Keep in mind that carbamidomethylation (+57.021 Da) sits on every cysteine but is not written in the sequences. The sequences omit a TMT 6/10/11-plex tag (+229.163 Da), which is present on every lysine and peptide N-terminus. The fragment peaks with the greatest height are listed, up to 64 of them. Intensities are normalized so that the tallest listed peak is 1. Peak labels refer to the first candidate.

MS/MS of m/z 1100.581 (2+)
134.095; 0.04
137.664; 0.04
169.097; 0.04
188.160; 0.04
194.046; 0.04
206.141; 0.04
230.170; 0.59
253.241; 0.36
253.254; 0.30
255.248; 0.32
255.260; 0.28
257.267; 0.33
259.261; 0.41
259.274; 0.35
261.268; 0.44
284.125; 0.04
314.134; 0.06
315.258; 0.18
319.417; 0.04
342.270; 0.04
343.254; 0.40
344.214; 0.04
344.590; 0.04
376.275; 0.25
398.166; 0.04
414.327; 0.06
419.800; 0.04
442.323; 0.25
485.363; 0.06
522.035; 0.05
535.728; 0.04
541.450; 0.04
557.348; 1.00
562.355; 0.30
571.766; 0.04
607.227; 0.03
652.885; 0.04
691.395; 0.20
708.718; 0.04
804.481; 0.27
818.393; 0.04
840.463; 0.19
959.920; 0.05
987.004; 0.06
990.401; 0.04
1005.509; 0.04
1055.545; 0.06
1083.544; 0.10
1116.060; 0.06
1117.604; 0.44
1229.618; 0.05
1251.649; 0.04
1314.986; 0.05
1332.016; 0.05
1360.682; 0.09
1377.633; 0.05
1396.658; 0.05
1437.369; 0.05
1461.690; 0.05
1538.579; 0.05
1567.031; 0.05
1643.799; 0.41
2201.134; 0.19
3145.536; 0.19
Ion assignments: 376.275 y1, 562.355 y2, 691.395 y3, 804.481 y4, 1117.604 y7, 1360.682 y9, 1643.799 y12, 343.254 b1, 442.323 b2, 557.348 b3, 840.463 b6, 1083.544 b8, 1396.658 b11, 1229.618 y8-17, 315.258 a1, 414.327 a2, 1055.545 a8, 169.097 internal PA, 284.125 internal DPA, 314.134 internal PTD, 398.166 internal PADN, 230.170 intact tag
Possible sequences:
  LVDPADNEPTDIEWK	99%
Mods: only the fixed ones
Elemental formula: C93[13C]8H156N20[15N]2O32
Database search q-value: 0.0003
Protein match: Large subunit ribosomal protein L24 (MGAL_10B044372, A0A8B6G5A6)
Location: 150-164
Species: Mytilus galloprovincialis
Neutral mass: 2199.147 Da
Order not shown by the fragments: P4-D6, N7-E8, P9-D11

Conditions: The sample originates from Mytilus galloprovincialis. Recorded for this sample: material: oocytes; multiplexed conditions: seawater control, DMSO 1.5 M, ethylene glycol 1.5 M, each cryoprotectant with flash freezing or monitored slow freezing; fraction: 3. Protease used: trypsin. Spectrometer: LTQ Orbitrap Elite.